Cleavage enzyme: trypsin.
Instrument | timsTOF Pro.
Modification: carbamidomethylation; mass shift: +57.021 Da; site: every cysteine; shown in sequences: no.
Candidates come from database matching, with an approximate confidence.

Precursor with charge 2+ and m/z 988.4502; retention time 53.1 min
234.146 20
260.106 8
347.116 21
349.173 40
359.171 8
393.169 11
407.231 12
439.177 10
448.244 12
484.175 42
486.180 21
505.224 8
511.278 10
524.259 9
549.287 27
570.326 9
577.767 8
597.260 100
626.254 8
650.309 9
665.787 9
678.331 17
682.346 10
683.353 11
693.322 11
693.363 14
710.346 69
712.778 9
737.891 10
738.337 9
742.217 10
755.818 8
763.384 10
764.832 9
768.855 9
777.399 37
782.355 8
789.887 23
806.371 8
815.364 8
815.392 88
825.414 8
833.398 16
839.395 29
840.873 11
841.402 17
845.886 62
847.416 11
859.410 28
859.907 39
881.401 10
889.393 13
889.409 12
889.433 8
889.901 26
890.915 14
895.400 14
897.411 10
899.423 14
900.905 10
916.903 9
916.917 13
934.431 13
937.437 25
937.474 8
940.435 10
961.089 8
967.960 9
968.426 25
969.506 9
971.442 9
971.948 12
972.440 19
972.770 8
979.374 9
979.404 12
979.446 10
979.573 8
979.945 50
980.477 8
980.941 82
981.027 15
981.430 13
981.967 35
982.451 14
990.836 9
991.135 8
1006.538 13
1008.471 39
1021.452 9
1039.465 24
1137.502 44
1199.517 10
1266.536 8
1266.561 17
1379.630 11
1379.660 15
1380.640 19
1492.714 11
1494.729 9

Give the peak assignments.
234.146 y2 +SK | 349.173 y3 +D | 448.244 y4 +V | 549.287 y5 +T | 777.399 y7 +ID | 937.437 y8 +C | 1008.471 y9 +A | 1137.502 y10 +E | 1266.561 y11 +E | 1379.630 y12 +L | 1492.714 y13 +L | 815.392 y14++ +H | 895.400 y15++ +C | 347.116 b2 +WC | 484.175 b3 +H | 597.260 b4 +L | 710.346 b5 +L | 839.395 b6 +E | 968.426 b7 +E | 1039.465 b8 +A | 1199.517 b9 +C | 764.832 b12++ +IDT | 738.337 y13-NH3++ | 1021.452 b8-H2O | 755.818 b12-H2O++ | 682.346 a5 | 940.435 a7 | 979.446 prec-H2O++ | 979.945 prec-NH3++

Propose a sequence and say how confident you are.
WCHLLEEACIDTVDSK, probability 99%

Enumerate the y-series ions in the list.
y2, y3, y4, y5, y7, y8, y9, y10, y11, y12, y13, y14 and y15.

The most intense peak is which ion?
The identity of the m/z 597.260 peak is b4: the first 4 residues (WCHL), charge 1+.

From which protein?
Isocitrate dehydrogenase [NADP] (OKA104_LOCUS21795, A0A815IEE1, Adineta steineri), residues 401 to 416; it is shared, with other genes numbering 3.